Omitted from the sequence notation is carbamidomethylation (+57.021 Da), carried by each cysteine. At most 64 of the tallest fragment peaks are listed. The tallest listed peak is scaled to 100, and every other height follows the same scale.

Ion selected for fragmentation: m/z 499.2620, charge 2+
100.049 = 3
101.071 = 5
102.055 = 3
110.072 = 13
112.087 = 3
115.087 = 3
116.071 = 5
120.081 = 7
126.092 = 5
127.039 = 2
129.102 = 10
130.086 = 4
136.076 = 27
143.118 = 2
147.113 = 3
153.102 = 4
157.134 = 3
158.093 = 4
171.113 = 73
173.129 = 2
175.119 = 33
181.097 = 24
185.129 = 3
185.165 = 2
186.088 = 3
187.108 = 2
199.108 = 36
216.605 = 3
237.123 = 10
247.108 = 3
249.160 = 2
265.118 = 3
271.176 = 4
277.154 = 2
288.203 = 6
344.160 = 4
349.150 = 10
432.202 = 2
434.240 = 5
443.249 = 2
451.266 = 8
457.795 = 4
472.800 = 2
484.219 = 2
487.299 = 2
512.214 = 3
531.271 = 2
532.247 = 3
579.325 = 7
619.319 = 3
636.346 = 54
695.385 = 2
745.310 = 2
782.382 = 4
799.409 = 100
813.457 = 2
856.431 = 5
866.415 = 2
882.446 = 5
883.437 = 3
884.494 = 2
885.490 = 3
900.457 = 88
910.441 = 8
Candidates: {"PTYGQYIR": "confident"}
Modifications: none
Molecular formula: C46H68N12O13
Calculated mass: 996.5029 Da
Precursor mass error: +6.6 ppm
Intensity explained: 81%
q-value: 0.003
Precursor neutral mass: 996.509 Da
Peptide ends: one end was not made by the enzyme
Ion assignments: 175.119 = y1, 288.203 = y2, 451.266 = y3, 579.325 = y4, 636.346 = y5, 799.409 = y6, 900.457 = y7, 199.108 = b2, 158.093 = y1-NH3, 271.176 = y2-NH3, 434.240 = y3-NH3, 619.319 = y5-NH3, 782.382 = y6-NH3, 882.446 = y7-H2O, 883.437 = y7-NH3, 181.097 = b2-H2O, 344.160 = b3-H2O, 171.113 = a2, 186.088 = internal GQ, 237.123 = internal TY-CO, 247.108 = internal TY-H2O, 249.160 = internal YI-CO, 265.118 = internal TY, 277.154 = internal YI, 349.150 = internal YGQ, 512.214 = internal YGQY, 101.071 = immonium Q, 112.087 = immonium R-NH3, 136.076 = immonium Y

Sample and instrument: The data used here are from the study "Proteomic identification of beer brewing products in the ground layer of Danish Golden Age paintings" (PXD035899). Conditions of this sample: material: painting ground layer (canvas). Digestion: trypsin. Instrument: Q Exactive HF; fragmentation: HCD.